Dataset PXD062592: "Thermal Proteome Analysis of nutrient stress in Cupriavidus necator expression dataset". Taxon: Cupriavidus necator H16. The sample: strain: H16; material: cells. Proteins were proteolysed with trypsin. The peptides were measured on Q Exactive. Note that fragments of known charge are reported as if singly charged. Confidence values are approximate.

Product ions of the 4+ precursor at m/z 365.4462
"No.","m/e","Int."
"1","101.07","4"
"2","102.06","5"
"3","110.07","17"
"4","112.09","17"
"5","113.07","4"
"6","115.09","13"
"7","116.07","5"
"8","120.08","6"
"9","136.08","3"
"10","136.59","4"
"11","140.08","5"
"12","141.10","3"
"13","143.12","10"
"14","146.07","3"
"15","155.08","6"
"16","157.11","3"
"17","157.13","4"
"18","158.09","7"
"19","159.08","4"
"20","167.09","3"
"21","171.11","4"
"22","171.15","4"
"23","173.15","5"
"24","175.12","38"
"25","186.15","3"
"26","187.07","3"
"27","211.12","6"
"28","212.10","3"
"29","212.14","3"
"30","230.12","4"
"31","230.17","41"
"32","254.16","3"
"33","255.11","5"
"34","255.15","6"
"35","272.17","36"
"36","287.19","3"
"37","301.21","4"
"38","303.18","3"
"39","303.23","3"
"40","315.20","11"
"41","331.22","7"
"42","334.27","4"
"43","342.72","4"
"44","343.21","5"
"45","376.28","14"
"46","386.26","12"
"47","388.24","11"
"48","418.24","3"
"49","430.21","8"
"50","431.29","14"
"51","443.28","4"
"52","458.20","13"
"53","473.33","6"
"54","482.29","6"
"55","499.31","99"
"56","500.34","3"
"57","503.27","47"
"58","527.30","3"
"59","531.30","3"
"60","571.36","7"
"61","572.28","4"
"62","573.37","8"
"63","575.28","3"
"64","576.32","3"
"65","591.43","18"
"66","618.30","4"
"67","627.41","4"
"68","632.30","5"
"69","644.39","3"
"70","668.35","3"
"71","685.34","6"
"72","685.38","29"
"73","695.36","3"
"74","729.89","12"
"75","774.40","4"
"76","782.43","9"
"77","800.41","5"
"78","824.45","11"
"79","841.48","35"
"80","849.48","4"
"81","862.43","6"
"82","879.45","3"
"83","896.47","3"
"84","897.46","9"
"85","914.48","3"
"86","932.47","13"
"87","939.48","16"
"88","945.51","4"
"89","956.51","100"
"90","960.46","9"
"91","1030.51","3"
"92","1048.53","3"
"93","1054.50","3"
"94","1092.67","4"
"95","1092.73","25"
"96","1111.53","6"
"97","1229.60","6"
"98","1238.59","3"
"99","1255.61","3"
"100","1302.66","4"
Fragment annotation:
175.12  y1
272.17  y2
136.59  y2++
499.31  y4
685.38  y6
841.48  y7
956.51  y8
331.22  b1
388.24  b2
503.27  b3
618.30  b4
774.40  b5
960.46  b7
157.11  y1-H2O
158.09  y1-NH3
254.16  y2-H2O
255.15  y2-NH3
482.29  y4-NH3
668.35  y6-NH3
824.45  y7-NH3
939.48  y8-NH3
1054.50  y9-NH3
1111.53  y10-NH3
303.23  a1
932.47  a7
729.89  parent++
159.08  int(GE-CO)
187.07  int(GE)
458.20  int(DRGE)
102.06  imm(E)
112.09  imm(R-NH3)
230.17  cleaved tag
Matches:
1. (tmt)-TGDDRGEARPR 99%
Modifications: a TMT 6/10/11-plex tag on the N-terminus | Calculated monoisotopic mass: 1457.7538 Da | Precursor mass error: +1.3 ppm | Explained intensity: 61% | Backbone bonds with an ion: 8 of 10 | Source protein: Dual-specificity RNA pseudouridine synthase RluF (rsuA1, Q0KA13) | Taxon: Cupriavidus necator | Neutral mass: 1457.756 Da